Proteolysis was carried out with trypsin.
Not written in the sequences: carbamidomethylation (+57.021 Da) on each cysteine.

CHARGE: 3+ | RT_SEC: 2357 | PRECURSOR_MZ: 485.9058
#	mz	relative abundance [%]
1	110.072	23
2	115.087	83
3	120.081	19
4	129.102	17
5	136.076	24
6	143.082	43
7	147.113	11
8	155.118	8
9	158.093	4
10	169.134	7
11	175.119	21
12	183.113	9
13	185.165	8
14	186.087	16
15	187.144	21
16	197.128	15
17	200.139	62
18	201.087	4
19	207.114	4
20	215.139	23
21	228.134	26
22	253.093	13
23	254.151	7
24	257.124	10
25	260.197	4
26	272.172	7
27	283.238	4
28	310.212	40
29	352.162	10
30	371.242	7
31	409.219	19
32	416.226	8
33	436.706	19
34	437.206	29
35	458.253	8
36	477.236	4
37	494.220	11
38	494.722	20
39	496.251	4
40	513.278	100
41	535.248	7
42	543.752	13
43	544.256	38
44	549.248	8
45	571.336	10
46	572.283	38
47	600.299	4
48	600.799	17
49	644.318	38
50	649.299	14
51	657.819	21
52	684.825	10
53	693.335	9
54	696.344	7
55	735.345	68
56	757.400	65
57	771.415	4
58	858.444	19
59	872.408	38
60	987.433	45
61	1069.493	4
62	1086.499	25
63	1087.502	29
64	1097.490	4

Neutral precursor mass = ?
The calculation (m/z − 1.00728) × 3 returns 1454.696 Da.

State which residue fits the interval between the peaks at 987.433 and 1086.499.
Spacing 99.066 -> valine (V), residue mass 99.068.

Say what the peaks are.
{"175.119": "y(1)", "409.219": "y(3)", "572.283": "y(4)", "735.345": "y(5)", "872.408": "y(6)", "436.706": "y(6)^2", "987.433": "y(7)", "494.220": "y(7)^2", "1086.499": "y(8)", "543.752": "y(8)^2", "600.299": "y(9)^2", "143.082": "b(2)", "257.124": "b(3)", "158.093": "y(1)-17", "115.087": "a(2)", "352.162": "internal-VN[Deamidated]H", "110.072": "imm(H)", "120.081": "imm(F)", "136.076": "imm(Y)", "1087.502": "y(8) 13C"}

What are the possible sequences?
AANIVN[Deamidated]HYYSFR
P(correct): 0.99